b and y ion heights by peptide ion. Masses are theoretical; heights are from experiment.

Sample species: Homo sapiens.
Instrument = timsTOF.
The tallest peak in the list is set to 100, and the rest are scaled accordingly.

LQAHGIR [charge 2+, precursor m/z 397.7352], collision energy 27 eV
[242.150,17] = b2; [288.203,11] = y2; [345.224,21] = y3;
[482.283,64] = y4; [507.267,24] = b5; [553.320,100] = y5;
[681.379,27] = y6

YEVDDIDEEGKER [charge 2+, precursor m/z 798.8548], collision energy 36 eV
[293.113,100] = b2; [392.182,13] = b3; [489.278,34] = y4;
[622.235,28] = b5; [735.320,18] = b6; [747.363,20] = y6;
[850.346,33] = b7; [862.390,38] = y7; [975.474,38] = y8;
[1090.501,19] = y9; [1205.528,46] = y10; [1304.596,28] = y11;
[1422.591,24] = b12

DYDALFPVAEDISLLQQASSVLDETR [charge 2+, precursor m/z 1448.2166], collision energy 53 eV
[465.162,100] = b4; [520.236,66] = y4; [578.246,51] = b5;
[633.320,93] = y5; [725.314,75] = b6; [732.389,28] = y6;
[819.421,32] = y7; [906.453,70] = y8; [921.435,43] = b8;
[992.472,84] = b9; [1105.548,62] = y10; [1121.515,27] = b10;
[1233.607,72] = y11; [1349.626,52] = b12; [1549.742,38] = b14;
[1659.891,49] = y15; [1662.826,30] = b15

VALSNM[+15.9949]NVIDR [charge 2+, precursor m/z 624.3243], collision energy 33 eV
[284.197,72] = b3; [290.146,57] = y2; [371.229,55] = b4;
[403.230,99] = y3; [502.298,52] = y4; [616.341,100] = y5;
[763.377,27] = y6; [877.420,29] = y7; [964.452,36] = y8;
[1073.530,26] = b10; [1077.536,47] = y9

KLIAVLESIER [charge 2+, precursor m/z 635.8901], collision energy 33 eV
[355.270,100] = b3; [504.278,72] = y4; [746.404,31] = y6;
[845.473,50] = y7; [916.510,34] = y8; [1029.594,99] = y9

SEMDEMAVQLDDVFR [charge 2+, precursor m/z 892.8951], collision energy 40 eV
[217.082,43] = b2; [348.122,53] = b3; [421.256,32] = y3;
[463.149,44] = b4; [536.283,43] = y4; [592.192,48] = b5;
[651.310,100] = y5; [723.232,65] = b6; [764.394,28] = y6;
[794.270,71] = b7; [892.452,64] = y7; [893.338,38] = b8;
[991.521,69] = y8; [1021.396,35] = b9; [1062.558,47] = y9;
[1134.481,37] = b10; [1193.598,14] = y10; [1322.641,34] = y11;
[1437.668,22] = y12